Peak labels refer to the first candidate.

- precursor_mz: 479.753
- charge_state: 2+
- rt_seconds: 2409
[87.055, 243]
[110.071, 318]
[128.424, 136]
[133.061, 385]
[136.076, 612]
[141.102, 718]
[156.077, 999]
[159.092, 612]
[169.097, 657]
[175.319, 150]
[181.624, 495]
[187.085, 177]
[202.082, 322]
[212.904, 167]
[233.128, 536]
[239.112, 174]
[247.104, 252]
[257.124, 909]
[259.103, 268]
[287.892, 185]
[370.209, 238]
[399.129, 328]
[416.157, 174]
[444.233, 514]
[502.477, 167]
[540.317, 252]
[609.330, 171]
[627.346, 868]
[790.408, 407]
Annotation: {"imm H": 110.07, "imm Y": 136.08, "a2": 141.10, "y1": 156.08, "b2": 169.10, "y2-H2O": 239.11, "y2": 257.12, "y3": 370.21, "y8++": 444.23, "y5": 540.32, "y6-H2O": 609.33, "y6": 627.35, "y7": 790.41}
Interpretation: APYSAVITH (99%)
Formula: C44H67N11O13
Bonds covered: 7 of 8
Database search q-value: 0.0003
Neutral mass: 957.491 Da
Order taken from the database: A5-V6

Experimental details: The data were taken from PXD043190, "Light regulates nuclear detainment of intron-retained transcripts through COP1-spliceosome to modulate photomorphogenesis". Taxon: Arabidopsis thaliana. Immunoprecipitation of tagged DCS proteins, on-bead Lys-C/trypsin digestion, StageTip cleanup; Easy-nLC 1200 with a 35 cm C18 column, 75 min gradient; Orbitrap Eclipse DDA with HCD fragmentation and ion-trap MS2. Conditions of this sample: genotype: DCS2 overexpression (YFP tag); treatment: immunoprecipitation bait DCS2 (YFP tag). Protease: trypsin. Fragmentation technique: HCD.